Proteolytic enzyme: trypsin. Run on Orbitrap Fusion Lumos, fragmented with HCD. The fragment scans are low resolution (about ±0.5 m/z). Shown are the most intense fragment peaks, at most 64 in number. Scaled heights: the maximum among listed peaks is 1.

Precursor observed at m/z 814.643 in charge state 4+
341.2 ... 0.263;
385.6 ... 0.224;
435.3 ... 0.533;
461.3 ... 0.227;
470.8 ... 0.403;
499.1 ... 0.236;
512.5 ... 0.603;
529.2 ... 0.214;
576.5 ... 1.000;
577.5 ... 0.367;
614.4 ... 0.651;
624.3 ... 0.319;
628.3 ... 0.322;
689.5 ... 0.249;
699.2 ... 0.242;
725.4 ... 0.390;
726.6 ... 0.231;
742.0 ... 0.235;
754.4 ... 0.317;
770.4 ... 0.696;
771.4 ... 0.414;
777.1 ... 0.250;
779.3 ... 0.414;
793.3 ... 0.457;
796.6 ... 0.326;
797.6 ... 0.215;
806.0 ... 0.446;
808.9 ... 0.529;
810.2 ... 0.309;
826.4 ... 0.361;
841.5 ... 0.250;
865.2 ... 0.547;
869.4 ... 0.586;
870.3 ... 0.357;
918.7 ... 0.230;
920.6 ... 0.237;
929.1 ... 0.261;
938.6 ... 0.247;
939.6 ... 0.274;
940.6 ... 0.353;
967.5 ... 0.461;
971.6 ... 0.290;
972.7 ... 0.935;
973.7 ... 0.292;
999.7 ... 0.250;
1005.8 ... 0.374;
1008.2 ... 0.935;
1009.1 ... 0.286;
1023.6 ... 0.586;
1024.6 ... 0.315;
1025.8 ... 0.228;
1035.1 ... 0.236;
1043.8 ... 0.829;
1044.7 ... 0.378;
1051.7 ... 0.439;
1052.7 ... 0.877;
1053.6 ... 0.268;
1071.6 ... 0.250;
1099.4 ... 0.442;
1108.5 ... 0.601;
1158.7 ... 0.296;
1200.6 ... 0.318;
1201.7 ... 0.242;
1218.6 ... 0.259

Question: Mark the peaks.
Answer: 614.4 y5; 1071.6 y9; 1200.6 y10 +E; 865.2 y15++; 929.1 y16++ +Q; 972.7 y17++ +S; 1008.2 y18++ +A; 1043.8 y19++ +A; 1108.5 y20++ +E; 1158.7 y21++ +T; 796.6 y22+++ +A; 1005.8 y28+++; 499.1 b4; 628.3 b5 +E; 699.2 b6 +A; 770.4 b7 +A; 385.6 b7++; 869.4 b8 +V; 435.3 b8++; 940.6 b9 +A; 470.8 b9++; 810.2 parent-H2O++++; 771.4 b7 iso1; 870.3 b8 iso1; 1201.7 y10 iso1

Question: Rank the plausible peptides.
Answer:
1. [Acetyl]-AQKEEAAVATEAASQNGEDLENLDDPEKLK [secure]

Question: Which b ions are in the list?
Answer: b4, b5, b6, b7, b8 and b9.

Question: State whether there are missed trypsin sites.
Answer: Missed sites: 2, after K3 and K28.

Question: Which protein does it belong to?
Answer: C->U-editing enzyme APOBEC-2 (APOBEC2, Q9Y235), residues 2 to 31.

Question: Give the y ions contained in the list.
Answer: y5, y9, y10, y15, y16, y17, y18, y19, y20, y21, y22 and y28.